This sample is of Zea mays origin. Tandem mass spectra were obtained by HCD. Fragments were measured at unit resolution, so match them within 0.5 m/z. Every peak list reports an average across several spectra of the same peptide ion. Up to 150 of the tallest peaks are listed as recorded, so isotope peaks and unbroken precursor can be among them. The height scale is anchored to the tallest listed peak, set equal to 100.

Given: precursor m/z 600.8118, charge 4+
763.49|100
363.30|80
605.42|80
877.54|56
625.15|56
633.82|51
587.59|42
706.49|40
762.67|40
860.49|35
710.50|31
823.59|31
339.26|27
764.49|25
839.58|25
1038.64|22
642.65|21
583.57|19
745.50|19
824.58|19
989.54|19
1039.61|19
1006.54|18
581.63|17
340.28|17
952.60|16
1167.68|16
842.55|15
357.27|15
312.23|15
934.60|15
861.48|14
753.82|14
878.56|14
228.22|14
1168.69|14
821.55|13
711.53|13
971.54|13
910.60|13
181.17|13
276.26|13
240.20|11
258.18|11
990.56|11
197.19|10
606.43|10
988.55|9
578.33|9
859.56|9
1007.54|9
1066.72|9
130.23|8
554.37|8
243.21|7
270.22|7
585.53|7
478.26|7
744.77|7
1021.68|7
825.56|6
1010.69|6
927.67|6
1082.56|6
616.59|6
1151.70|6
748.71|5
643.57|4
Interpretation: KVEPVDRLEISQENGTELSEK
Chance of being right: 99%
Other possibilities: nothing close
Molecular formula: C101H170N28O39 | Theoretical neutral mass: 2399.2180 Da | Bonds covered: 12 of 20
Fragment annotation: {"276.26": "y2", "363.30": "y3", "605.42": "y5", "706.49": "y6", "763.49": "y7", "877.54": "y8", "1006.54": "y9", "228.22": "b2", "357.27": "b3", "1066.72": "b9", "633.82": "b11²⁺", "762.67": "b13²⁺", "642.65": "b17³⁺", "130.23": "y1-NH3", "258.18": "y2-H2O", "745.50": "y7-H2O", "859.56": "y8-H2O", "860.49": "y8-NH3", "988.55": "y9-H2O", "989.54": "y9-NH3", "339.26": "b3-H2O", "581.63": "b10-H2O²⁺", "625.15": "b11-H2O²⁺", "1010.69": "b18-H2O²⁺", "1038.64": "a9", "606.43": "y5 13C", "764.49": "y7 13C", "861.48": "y8-NH3 13C", "878.56": "y8 13C", "990.56": "y9-NH3 13C", "1007.54": "y9 13C"}